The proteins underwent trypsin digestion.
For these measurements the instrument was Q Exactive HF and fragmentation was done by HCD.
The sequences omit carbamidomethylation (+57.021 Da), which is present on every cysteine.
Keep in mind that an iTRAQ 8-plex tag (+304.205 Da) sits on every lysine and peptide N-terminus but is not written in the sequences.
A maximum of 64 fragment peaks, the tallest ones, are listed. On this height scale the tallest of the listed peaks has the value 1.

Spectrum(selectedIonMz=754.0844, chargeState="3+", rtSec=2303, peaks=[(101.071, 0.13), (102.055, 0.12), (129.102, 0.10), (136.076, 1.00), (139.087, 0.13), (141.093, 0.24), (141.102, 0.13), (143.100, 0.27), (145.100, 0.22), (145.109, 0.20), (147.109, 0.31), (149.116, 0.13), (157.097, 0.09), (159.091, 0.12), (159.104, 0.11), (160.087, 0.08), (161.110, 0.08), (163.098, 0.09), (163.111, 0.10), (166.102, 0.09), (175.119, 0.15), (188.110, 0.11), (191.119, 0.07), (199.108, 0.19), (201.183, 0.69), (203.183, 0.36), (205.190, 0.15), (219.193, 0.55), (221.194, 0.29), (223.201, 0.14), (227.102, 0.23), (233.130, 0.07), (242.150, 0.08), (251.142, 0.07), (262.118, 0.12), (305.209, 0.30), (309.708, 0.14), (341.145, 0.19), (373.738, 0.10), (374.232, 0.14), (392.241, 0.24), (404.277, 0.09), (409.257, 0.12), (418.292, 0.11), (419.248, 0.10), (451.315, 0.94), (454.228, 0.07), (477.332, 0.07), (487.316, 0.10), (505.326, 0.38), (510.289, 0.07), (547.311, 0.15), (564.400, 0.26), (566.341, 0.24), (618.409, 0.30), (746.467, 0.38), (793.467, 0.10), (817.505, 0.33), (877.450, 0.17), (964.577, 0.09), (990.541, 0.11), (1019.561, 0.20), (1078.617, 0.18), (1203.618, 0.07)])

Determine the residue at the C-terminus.
K, that is, lysine.

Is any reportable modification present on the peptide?
None.

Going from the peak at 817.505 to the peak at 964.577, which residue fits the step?
Delta = 147.072; match: phenylalanine (F) (residue mass 147.068).

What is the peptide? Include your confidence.
SILQAFNYPENLDK (0.99)

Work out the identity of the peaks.
| m/z | ion |
|---|---|
| 451.315 | y1 |
| 566.341 | y2 |
| 793.467 | y4 |
| 1019.561 | y6 |
| 510.289 | y6++ |
| 392.241 | b1 |
| 505.326 | b2 |
| 618.409 | b3 |
| 746.467 | b4 |
| 817.505 | b5 |
| 964.577 | b6 |
| 1078.617 | b7 |
| 487.316 | b2-H2O |
| 477.332 | a2 |
| 341.145 | internal PEN |
| 454.228 | internal PENL |
| 101.071 | imm(Q) |
| 102.055 | imm(E) |
| 136.076 | imm(Y) |
| 305.209 | cleaved tag |

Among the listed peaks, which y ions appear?
y1, y2, y4 and y6.

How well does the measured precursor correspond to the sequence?
By calculation the m/z is 754.0860, which means an error of -2.1 ppm.